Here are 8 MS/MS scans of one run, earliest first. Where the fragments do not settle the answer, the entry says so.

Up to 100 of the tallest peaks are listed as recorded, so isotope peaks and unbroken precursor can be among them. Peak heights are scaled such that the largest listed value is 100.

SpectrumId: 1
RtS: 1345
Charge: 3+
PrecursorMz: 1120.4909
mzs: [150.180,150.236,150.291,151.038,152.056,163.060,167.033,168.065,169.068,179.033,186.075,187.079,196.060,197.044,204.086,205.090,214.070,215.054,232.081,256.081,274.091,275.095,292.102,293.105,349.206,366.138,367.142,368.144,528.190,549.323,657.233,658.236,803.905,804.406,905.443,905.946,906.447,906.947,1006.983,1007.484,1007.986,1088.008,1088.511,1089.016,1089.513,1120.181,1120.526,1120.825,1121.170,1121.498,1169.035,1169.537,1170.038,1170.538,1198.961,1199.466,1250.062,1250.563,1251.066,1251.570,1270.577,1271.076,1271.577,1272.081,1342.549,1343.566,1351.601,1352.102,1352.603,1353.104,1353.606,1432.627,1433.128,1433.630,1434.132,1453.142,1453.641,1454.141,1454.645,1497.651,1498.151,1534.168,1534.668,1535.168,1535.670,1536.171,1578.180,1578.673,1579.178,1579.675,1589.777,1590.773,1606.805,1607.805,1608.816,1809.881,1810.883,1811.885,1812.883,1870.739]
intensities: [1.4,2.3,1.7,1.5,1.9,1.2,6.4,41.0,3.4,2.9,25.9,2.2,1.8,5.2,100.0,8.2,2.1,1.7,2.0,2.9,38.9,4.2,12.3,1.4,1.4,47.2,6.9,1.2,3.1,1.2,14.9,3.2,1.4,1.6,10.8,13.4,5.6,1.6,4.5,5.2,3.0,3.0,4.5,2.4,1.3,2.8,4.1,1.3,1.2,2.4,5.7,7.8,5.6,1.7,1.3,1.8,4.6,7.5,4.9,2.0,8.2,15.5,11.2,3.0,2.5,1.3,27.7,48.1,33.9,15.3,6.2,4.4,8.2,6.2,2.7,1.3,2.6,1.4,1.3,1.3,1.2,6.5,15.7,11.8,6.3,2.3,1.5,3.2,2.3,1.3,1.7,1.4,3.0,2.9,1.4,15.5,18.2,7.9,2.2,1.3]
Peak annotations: 168.065 -> oxonium HexNAc-2H2O, 169.068 -> oxonium HexNAc-2H2O isotope, 186.075 -> oxonium HexNAc-H2O, 187.079 -> oxonium HexNAc-H2O isotope, 204.086 -> oxonium HexNAc, 205.090 -> oxonium HexNAc isotope, 274.091 -> oxonium NeuAc-H2O, 275.095 -> oxonium NeuAc-H2O isotope, 292.102 -> oxonium NeuAc, 293.105 -> oxonium NeuAc isotope, 349.206 -> y3, 366.138 -> oxonium HexHexNAc, 367.142 -> oxonium HexHexNAc isotope, 368.144 -> oxonium HexHexNAc 2nd isotope, 528.190 -> oxonium Hex2HexNAc, 549.323 -> y5, 657.233 -> oxonium HexHexNAcNeuAc, 658.236 -> oxonium HexHexNAcNeuAc isotope, 803.905 -> Y0++, 804.406 -> Y0++ isotope, 905.443 -> Y1++, 905.946 -> Y1++ isotope, 906.447 -> Y1++ 2nd isotope, 906.947 -> Y1++ 3rd isotope, 1006.983 -> Y2++, 1007.484 -> Y2++ isotope, 1007.986 -> Y2++ 2nd isotope, 1088.008 -> Y3++, 1088.511 -> Y3++ isotope, 1089.016 -> Y3++ 2nd isotope, 1089.513 -> Y3++ 3rd isotope, 1169.035 -> Y4++, 1169.537 -> Y4++ isotope, 1170.038 -> Y4++ 2nd isotope, 1170.538 -> Y4++ 3rd isotope, 1250.062 -> Y5++, 1250.563 -> Y5++ isotope, 1251.066 -> Y5++ 2nd isotope, 1251.570 -> Y5++ 3rd isotope, 1606.805 -> Y0, 1607.805 -> Y0 isotope, 1608.816 -> Y0 2nd isotope, 1809.881 -> Y1, 1810.883 -> Y1 isotope, 1811.885 -> Y1 2nd isotope, 1812.883 -> Y1 3rd isotope
Likeliest peptide: FVEGSHN[Glycan:HexNAc4Hex4NeuAc1]STVSLTTK at M+1 (prob. 0.90)
Modifications: an N-glycan of composition HexNAc4Hex4NeuAc1 on N7; Chemical formula: C136H220N24O73; Explained intensity: 60%; Neutral mass: 3358.451 Da (M+1 peak)

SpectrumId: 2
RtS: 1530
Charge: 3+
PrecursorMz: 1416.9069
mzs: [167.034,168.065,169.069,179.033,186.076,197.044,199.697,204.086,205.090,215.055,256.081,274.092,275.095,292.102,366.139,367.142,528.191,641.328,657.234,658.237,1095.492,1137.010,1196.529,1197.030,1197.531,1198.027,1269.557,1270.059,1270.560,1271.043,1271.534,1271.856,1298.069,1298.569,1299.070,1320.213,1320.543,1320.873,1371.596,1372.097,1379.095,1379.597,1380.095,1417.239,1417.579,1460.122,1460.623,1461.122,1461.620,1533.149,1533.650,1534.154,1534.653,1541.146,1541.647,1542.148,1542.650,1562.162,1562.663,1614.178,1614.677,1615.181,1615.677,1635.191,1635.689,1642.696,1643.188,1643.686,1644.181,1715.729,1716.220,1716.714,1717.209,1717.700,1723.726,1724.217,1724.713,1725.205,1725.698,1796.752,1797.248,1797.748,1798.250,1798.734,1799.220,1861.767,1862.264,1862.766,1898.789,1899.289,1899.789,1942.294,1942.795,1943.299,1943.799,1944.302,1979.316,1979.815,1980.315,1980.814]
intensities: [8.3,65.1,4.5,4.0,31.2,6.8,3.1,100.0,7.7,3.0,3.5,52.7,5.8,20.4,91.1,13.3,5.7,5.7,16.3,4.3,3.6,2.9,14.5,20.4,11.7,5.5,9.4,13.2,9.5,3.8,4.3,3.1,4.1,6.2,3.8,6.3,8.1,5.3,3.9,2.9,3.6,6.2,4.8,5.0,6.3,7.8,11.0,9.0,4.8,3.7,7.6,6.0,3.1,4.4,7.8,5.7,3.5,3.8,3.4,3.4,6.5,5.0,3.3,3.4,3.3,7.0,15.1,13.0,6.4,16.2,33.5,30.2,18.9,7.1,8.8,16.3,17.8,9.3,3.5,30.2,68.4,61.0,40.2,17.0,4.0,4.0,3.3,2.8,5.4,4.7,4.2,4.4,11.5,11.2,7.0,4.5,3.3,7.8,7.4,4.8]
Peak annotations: 168.065 -> oxonium HexNAc-2H2O, 169.069 -> oxonium HexNAc-2H2O isotope, 186.076 -> oxonium HexNAc-H2O, 204.086 -> oxonium HexNAc, 205.090 -> oxonium HexNAc isotope, 274.092 -> oxonium NeuAc-H2O, 275.095 -> oxonium NeuAc-H2O isotope, 292.102 -> oxonium NeuAc, 366.139 -> oxonium HexHexNAc, 367.142 -> oxonium HexHexNAc isotope, 528.191 -> oxonium Hex2HexNAc, 657.234 -> oxonium HexHexNAcNeuAc, 658.237 -> oxonium HexHexNAcNeuAc isotope, 1196.529 -> Y1++, 1197.030 -> Y1++ isotope, 1197.531 -> Y1++ 2nd isotope, 1198.027 -> Y1++ 3rd isotope, 1269.557 -> Y1+Fuc++, 1270.059 -> Y1+Fuc++ isotope, 1270.560 -> Y1+Fuc++ 2nd isotope, 1298.069 -> Y2++, 1298.569 -> Y2++ isotope, 1299.070 -> Y2++ 2nd isotope, 1379.095 -> Y3++, 1379.597 -> Y3++ isotope, 1380.095 -> Y3++ 2nd isotope, 1460.122 -> Y4++, 1460.623 -> Y4++ isotope, 1461.122 -> Y4++ 2nd isotope, 1461.620 -> Y4++ 3rd isotope, 1541.146 -> Y5++, 1541.647 -> Y5++ isotope, 1542.148 -> Y5++ 2nd isotope, 1542.650 -> Y5++ 3rd isotope
Likeliest peptide: LRNPC[Carbamidomethyl]TSEQN[Glycan:HexNAc4Hex5Fuc1NeuAc1]C[Carbamidomethyl]TSPFSYK (prob. 0.90)
Modifications: carbamidomethylation on C5, an N-glycan of composition HexNAc4Hex5Fuc1NeuAc1 on N10 and carbamidomethylation on C11; Chemical formula: C170H270N32O89S2; Mass error: -0.9 ppm; Explained intensity: 47%; Neutral mass: 4247.699 Da

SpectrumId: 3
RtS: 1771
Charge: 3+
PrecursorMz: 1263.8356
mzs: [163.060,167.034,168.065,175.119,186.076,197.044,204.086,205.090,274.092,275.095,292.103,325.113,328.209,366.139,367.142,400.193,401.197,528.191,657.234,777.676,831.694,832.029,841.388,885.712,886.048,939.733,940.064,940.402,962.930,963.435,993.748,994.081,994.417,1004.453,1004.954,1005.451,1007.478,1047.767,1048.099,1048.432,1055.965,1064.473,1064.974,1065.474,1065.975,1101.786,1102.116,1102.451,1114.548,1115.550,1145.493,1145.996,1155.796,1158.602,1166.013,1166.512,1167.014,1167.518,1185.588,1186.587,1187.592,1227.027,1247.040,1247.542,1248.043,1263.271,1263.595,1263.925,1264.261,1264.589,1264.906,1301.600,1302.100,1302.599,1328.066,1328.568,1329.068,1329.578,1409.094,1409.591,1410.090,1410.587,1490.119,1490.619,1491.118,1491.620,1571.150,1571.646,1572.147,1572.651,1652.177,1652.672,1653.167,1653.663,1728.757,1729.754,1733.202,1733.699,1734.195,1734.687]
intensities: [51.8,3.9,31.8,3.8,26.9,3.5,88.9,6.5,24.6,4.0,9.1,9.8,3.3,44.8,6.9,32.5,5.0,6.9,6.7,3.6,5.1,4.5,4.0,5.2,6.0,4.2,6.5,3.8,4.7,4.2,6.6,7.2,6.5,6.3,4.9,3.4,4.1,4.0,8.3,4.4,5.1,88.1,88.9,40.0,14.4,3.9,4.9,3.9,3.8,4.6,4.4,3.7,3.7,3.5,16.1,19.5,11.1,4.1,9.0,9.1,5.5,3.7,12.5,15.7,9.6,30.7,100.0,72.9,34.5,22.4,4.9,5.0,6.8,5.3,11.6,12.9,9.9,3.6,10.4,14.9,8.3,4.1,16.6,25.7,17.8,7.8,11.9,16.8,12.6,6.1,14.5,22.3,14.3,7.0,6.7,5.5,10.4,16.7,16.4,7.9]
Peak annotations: 168.065 -> oxonium HexNAc-2H2O, 175.119 -> y1, 186.076 -> oxonium HexNAc-H2O, 204.086 -> oxonium HexNAc, 205.090 -> oxonium HexNAc isotope, 366.139 -> oxonium HexHexNAc, 367.142 -> oxonium HexHexNAc isotope, 400.193 -> b3, 401.197 -> b3 isotope, 528.191 -> oxonium Hex2HexNAc, 777.676 -> Y2+++, 831.694 -> Y3+++, 832.029 -> Y3+++ isotope, 841.388 -> b7, 885.712 -> Y4+++, 886.048 -> Y4+++ isotope, 939.733 -> Y5+++, 940.064 -> Y5+++ isotope, 940.402 -> Y5+++ 2nd isotope, 962.930 -> Y0++, 963.435 -> Y0++ isotope, 1064.473 -> Y1++, 1064.974 -> Y1++ isotope, 1065.474 -> Y1++ 2nd isotope, 1065.975 -> Y1++ 3rd isotope, 1166.013 -> Y2++, 1166.512 -> Y2++ isotope, 1167.014 -> Y2++ 2nd isotope, 1167.518 -> Y2++ 3rd isotope, 1247.040 -> Y3++, 1247.542 -> Y3++ isotope, 1248.043 -> Y3++ 2nd isotope, 1328.066 -> Y4++, 1328.568 -> Y4++ isotope, 1329.068 -> Y4++ 2nd isotope, 1329.578 -> Y4++ 3rd isotope, 1409.094 -> Y5++, 1409.591 -> Y5++ isotope, 1410.090 -> Y5++ 2nd isotope, 1410.587 -> Y5++ 3rd isotope
Likeliest peptide: RQDPASWNETFAEMSR with an N-glycan of about 1865 Da, composition not settled (prob. 0.90)
Neutral mass: 3788.485 Da

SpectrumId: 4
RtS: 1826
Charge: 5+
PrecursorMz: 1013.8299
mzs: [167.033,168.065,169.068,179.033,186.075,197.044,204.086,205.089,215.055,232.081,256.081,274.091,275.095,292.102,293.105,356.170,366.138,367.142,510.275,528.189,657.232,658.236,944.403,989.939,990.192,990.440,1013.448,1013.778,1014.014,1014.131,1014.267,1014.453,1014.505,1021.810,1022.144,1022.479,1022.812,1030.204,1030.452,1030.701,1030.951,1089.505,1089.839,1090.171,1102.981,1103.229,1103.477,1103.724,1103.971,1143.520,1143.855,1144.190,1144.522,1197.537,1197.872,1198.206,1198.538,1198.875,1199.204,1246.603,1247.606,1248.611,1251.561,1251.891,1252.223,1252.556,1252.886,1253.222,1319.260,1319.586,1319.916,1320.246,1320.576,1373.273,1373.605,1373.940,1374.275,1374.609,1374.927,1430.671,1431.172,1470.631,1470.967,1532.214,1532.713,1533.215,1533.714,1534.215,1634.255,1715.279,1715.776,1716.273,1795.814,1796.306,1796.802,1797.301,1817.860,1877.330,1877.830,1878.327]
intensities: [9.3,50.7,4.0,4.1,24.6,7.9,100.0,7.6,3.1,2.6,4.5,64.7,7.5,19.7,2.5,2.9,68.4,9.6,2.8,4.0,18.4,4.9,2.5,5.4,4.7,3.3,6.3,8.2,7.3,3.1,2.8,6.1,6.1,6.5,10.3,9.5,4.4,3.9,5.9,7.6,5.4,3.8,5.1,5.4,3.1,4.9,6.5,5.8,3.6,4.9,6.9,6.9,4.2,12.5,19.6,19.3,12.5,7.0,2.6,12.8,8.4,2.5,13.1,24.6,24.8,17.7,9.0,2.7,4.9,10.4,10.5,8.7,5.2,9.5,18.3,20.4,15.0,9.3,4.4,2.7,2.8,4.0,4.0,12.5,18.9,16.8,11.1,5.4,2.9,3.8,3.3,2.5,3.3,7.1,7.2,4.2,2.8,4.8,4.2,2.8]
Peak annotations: 168.065 -> oxonium HexNAc-2H2O, 169.068 -> oxonium HexNAc-2H2O isotope, 186.075 -> oxonium HexNAc-H2O, 204.086 -> oxonium HexNAc, 205.089 -> oxonium HexNAc isotope, 274.091 -> oxonium NeuAc-H2O, 275.095 -> oxonium NeuAc-H2O isotope, 292.102 -> oxonium NeuAc, 293.105 -> oxonium NeuAc isotope, 356.170 -> b3, 366.138 -> oxonium HexHexNAc, 367.142 -> oxonium HexHexNAc isotope, 510.275 -> y4, 528.189 -> oxonium Hex2HexNAc, 657.232 -> oxonium HexHexNAcNeuAc, 658.236 -> oxonium HexHexNAcNeuAc isotope, 1021.810 -> Y1+++, 1022.144 -> Y1+++ isotope, 1022.479 -> Y1+++ 2nd isotope, 1022.812 -> Y1+++ 3rd isotope, 1089.505 -> Y2+++, 1089.839 -> Y2+++ isotope, 1090.171 -> Y2+++ 2nd isotope, 1143.520 -> Y3+++, 1143.855 -> Y3+++ isotope, 1144.190 -> Y3+++ 2nd isotope, 1144.522 -> Y3+++ 3rd isotope, 1197.537 -> Y4+++, 1197.872 -> Y4+++ isotope, 1198.206 -> Y4+++ 2nd isotope, 1198.538 -> Y4+++ 3rd isotope, 1246.603 -> y10, 1247.606 -> y10 isotope, 1248.611 -> y10 2nd isotope, 1251.561 -> Y5+++, 1251.891 -> Y5+++ isotope, 1252.223 -> Y5+++ 2nd isotope, 1252.556 -> Y5+++ 3rd isotope, 1430.671 -> Y0++, 1431.172 -> Y0++ isotope, 1532.214 -> Y1++, 1532.713 -> Y1++ isotope, 1533.215 -> Y1++ 2nd isotope, 1533.714 -> Y1++ 3rd isotope, 1795.814 -> Y4++, 1796.306 -> Y4++ isotope, 1796.802 -> Y4++ 2nd isotope, 1797.301 -> Y4++ 3rd isotope
Likeliest peptide: AFHYN[Glycan:HexNAc4Hex5NeuAc2]VSSHGC[Carbamidomethyl]QLLPWTQHSPHTR (prob. 0.90)
Modifications: an N-glycan of composition HexNAc4Hex5NeuAc2 on N5 and carbamidomethylation on C11; Chemical formula: C211H318N46O96S; Mass error: -0.1 ppm; Explained intensity: 70%; Neutral mass: 5064.113 Da

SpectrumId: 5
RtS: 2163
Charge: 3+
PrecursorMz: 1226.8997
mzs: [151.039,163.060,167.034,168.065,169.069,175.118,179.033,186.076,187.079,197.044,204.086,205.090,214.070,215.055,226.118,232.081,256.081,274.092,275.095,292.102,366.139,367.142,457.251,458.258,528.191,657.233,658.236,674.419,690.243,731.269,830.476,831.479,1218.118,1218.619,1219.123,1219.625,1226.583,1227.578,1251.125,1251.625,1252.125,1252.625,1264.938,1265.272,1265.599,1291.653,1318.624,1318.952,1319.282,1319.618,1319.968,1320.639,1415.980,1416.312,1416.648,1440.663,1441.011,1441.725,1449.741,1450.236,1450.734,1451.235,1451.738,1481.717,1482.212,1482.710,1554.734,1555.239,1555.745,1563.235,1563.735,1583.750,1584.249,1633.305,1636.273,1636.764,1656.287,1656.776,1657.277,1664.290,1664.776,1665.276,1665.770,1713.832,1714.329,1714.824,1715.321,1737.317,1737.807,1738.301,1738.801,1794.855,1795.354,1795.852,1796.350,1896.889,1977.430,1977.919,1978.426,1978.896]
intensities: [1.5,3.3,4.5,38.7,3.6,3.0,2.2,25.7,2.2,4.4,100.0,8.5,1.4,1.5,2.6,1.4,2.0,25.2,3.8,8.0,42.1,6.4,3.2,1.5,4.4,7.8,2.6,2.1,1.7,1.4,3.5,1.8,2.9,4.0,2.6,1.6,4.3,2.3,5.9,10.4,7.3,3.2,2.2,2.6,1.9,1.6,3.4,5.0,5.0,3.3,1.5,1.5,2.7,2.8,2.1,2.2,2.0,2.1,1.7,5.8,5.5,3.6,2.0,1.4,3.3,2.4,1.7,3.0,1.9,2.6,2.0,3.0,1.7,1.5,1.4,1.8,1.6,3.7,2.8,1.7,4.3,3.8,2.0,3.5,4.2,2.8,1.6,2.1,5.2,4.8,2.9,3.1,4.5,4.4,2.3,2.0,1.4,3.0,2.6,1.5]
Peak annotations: no ion series assigned
Likeliest peptide: unknown
Neutral mass: 3677.677 Da

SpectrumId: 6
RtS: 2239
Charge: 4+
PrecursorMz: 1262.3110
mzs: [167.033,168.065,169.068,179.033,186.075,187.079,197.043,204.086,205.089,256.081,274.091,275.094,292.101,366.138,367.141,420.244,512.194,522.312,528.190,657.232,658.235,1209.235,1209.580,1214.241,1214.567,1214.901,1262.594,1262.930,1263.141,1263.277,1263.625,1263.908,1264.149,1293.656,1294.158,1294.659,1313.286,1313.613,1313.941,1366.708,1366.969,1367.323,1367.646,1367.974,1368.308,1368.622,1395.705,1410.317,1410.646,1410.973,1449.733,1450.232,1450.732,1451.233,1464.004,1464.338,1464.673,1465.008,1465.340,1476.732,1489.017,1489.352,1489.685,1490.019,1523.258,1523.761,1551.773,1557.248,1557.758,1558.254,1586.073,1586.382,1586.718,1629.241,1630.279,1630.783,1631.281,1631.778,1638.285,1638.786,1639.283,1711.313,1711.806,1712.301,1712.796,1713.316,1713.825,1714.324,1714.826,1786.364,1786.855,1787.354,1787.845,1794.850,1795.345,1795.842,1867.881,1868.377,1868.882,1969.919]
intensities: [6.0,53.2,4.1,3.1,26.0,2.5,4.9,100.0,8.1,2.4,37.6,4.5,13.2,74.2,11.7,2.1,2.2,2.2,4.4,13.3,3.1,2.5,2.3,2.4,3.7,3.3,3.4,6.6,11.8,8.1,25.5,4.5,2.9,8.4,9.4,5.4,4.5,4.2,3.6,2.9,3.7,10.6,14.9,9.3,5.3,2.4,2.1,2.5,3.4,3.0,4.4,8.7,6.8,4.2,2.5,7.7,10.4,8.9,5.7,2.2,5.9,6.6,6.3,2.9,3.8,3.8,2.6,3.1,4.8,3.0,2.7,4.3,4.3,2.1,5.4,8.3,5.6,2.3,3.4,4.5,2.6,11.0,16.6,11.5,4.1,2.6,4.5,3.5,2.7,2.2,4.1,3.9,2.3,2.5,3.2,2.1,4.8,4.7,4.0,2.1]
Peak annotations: no ion series assigned
Likeliest peptide: no peptide assigned
Neutral mass: 5045.215 Da

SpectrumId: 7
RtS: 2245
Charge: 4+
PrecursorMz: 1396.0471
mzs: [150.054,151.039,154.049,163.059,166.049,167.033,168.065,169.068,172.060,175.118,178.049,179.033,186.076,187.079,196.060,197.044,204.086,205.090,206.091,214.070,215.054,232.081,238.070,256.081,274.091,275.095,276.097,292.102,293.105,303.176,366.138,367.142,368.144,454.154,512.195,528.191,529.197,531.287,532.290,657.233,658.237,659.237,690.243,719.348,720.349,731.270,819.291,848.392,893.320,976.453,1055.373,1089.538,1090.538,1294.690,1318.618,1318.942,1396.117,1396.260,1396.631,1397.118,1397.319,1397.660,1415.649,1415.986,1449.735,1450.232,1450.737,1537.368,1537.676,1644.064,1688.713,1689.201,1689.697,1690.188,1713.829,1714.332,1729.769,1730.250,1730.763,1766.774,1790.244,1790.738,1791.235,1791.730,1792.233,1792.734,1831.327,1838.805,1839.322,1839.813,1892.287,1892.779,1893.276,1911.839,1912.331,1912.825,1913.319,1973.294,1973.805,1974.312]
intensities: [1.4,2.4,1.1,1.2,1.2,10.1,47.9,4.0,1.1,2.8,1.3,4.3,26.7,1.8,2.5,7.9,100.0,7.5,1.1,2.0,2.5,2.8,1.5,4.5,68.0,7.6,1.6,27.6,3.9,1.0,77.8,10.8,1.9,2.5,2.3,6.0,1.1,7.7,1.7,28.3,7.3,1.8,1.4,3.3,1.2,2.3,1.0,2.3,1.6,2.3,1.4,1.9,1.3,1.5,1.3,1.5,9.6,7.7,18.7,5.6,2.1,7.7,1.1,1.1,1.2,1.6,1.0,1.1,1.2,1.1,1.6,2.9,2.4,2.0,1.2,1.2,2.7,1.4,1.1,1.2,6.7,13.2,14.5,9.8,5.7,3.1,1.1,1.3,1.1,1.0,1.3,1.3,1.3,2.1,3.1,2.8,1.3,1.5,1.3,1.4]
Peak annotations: no ion series assigned
Likeliest peptide: unknown
Neutral mass: 5580.159 Da

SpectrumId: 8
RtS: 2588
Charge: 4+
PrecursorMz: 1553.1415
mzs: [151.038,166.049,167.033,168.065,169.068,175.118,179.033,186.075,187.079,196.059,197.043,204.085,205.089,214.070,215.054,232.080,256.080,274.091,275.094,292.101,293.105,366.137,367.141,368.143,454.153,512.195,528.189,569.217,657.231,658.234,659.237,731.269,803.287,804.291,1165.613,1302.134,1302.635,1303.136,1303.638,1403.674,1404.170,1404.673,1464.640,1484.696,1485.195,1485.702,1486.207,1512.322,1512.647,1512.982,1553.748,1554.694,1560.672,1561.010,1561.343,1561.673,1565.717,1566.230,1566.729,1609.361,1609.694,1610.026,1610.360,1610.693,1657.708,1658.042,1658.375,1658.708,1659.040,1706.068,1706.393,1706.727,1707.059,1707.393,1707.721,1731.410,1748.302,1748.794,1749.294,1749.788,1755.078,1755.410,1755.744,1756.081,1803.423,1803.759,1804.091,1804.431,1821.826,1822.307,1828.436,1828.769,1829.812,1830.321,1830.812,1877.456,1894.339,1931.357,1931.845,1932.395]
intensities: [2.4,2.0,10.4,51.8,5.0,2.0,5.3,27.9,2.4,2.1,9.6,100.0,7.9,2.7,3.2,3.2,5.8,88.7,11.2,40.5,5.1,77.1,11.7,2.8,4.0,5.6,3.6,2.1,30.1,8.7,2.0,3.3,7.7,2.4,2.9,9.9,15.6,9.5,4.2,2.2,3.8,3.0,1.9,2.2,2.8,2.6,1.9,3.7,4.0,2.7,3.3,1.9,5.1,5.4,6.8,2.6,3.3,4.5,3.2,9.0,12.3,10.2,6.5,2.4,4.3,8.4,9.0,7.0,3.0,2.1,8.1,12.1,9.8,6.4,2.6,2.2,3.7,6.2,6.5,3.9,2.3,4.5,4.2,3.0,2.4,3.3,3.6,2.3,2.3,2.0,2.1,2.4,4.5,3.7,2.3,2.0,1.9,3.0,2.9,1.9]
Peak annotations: 168.065 -> oxonium HexNAc-2H2O, 169.068 -> oxonium HexNAc-2H2O isotope, 175.118 -> y1, 186.075 -> oxonium HexNAc-H2O, 187.079 -> oxonium HexNAc-H2O isotope, 204.085 -> oxonium HexNAc, 205.089 -> oxonium HexNAc isotope, 274.091 -> oxonium NeuAc-H2O, 275.094 -> oxonium NeuAc-H2O isotope, 292.101 -> oxonium NeuAc, 293.105 -> oxonium NeuAc isotope, 366.137 -> oxonium HexHexNAc, 367.141 -> oxonium HexHexNAc isotope, 368.143 -> oxonium HexHexNAc 2nd isotope, 512.195 -> oxonium HexHexNAcFuc, 528.189 -> oxonium Hex2HexNAc, 657.231 -> oxonium HexHexNAcNeuAc, 658.234 -> oxonium HexHexNAcNeuAc isotope, 659.237 -> oxonium HexHexNAcNeuAc 2nd isotope, 1165.613 -> y9, 1302.134 -> Y1++, 1302.635 -> Y1++ isotope, 1303.136 -> Y1++ 2nd isotope, 1303.638 -> Y1++ 3rd isotope, 1403.674 -> Y2++, 1404.170 -> Y2++ isotope, 1404.673 -> Y2++ 2nd isotope, 1484.696 -> Y3++, 1485.195 -> Y3++ isotope, 1485.702 -> Y3++ 2nd isotope, 1486.207 -> Y3++ 3rd isotope, 1565.717 -> Y4++, 1566.230 -> Y4++ isotope, 1566.729 -> Y4++ 2nd isotope
Likeliest peptide: FNLTETSEAEIHQSFQHLLR with an N-glycan of about 3809 Da, composition not settled (prob. 0.90)
Neutral mass: 6208.537 Da

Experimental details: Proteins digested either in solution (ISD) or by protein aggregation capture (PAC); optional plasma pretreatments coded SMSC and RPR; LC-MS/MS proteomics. The digest was prepared with trypsin. Fragmented using HCD.